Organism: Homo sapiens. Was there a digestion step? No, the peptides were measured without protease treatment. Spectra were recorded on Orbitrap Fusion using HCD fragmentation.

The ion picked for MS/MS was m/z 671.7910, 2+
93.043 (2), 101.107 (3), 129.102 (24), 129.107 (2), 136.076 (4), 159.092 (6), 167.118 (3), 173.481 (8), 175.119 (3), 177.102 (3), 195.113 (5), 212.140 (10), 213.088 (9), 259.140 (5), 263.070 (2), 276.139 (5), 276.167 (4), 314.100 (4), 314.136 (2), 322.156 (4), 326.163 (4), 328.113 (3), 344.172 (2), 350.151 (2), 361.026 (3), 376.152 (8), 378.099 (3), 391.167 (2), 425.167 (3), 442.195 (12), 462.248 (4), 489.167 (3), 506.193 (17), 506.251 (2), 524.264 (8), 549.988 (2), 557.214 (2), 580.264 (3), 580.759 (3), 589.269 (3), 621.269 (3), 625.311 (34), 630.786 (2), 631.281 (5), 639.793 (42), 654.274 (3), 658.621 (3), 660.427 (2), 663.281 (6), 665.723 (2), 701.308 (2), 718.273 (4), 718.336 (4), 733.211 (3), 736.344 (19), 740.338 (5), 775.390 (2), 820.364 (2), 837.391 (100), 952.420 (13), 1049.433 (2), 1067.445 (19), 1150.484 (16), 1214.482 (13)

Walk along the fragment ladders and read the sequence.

With m/z 671.7910 and charge 2+, the precursor has a neutral mass of 1341.567 Da.

We read the y series from the C-terminus, starting from water plus a proton (19.018):
y2 276.167: +257.149 = possibly E + K, or R + T
y3 462.248: +186.081 = W
y4 625.311: +163.063 = Y
y5 740.338: +115.027 = D
y6 837.391: +97.053 = P
y7 952.420: +115.029 = D
y8 1067.445: +115.025 = D
y9 1214.482: +147.037 = M(+15.99)
MH+ - last y ion: 128.09 = K

b ladder, read from the N-terminal end, beginning with a proton (1.007):
b2 276.139: +275.132 = possibly F + Q, or K + M(+15.99)
b3 391.167: +115.028 = D
b4 506.193: +115.026 = D
b6 718.273: +212.080 = possibly D + P

Sequence with mass gaps: KM(+15.99)DDPDYW<gap 257.149>.

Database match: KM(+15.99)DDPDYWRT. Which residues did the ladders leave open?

257.149 = RT (calculated 257.149)
Its calculated mass is 1341.566 Da, and the precursor gives 1341.567.

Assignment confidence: 99%
Marked peaks:
* 101.107 = a1
* 136.076 = Y immonium
* 159.092 = W immonium
* 212.140 = b2-CH4SO
* 213.088 = int(DP)
* 259.140 = y2-NH3
* 263.070 = int(M(+15.99)D)
* 276.139 = b2
* 276.167 = y2
* 322.156 = int(YW-CO)
* 328.113 = int(DDP)
* 350.151 = int(YW)
* 376.152 = int(PDY)
* 378.099 = int(M(+15.99)DD)
* 391.167 = b3
* 442.195 = b4-CH4SO
* 462.248 = y3
* 489.167 = b4-NH3
* 506.193 = b4
* 506.251 = int(YWR)
* 625.311 = y4
* 639.793 = p-CH4SO++
* 654.274 = b6-CH4SO
* 663.281 = p-NH3++
* 718.273 = b6
* 718.336 = int(PDYWR)
* 740.338 = y5
* 820.364 = y6-NH3
* 837.391 = y6
* 952.420 = y7
* 1049.433 = y8-H2O
* 1067.445 = y8
* 1150.484 = y9-CH4SO
* 1214.482 = y9